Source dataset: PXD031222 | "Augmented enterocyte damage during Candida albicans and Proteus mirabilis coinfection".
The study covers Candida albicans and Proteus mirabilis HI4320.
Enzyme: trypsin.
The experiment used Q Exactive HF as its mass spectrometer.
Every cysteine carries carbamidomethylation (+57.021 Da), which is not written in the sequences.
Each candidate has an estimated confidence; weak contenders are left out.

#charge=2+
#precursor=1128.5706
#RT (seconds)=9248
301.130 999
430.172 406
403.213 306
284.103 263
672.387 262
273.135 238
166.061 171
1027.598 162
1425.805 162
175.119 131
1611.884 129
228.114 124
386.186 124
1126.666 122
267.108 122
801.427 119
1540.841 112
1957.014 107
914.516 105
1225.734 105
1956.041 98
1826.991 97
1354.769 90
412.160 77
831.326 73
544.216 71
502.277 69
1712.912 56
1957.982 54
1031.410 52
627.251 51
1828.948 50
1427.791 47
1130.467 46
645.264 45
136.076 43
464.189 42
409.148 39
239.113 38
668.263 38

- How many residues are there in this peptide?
  The peptide has 20 residues.

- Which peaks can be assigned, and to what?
  175.119	y(1)
403.213	y(3)
502.277	y(4)
672.387	y(6)
801.427	y(7)
914.516	y(8)
1027.598	y(9)
1126.666	y(10)
1225.734	y(11)
1354.769	y(12)
1425.805	y(13)
1540.841	y(14)
1611.884	y(15)
1712.912	y(16)
1826.991	y(17)
301.130	b(2)
430.172	b(3)
544.216	b(4)
645.264	b(5)
831.326	b(7)
1031.410	b(9)
1130.467	b(10)
386.186	y(3)-NH3
412.160	b(3)-H2O
627.251	b(5)-H2O
273.135	a(2)
239.113	internal-HE-CO
267.108	internal-HE
136.076	Imm-Y

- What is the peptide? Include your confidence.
  YHENTADAEVVLIEGLVPMR [0.99]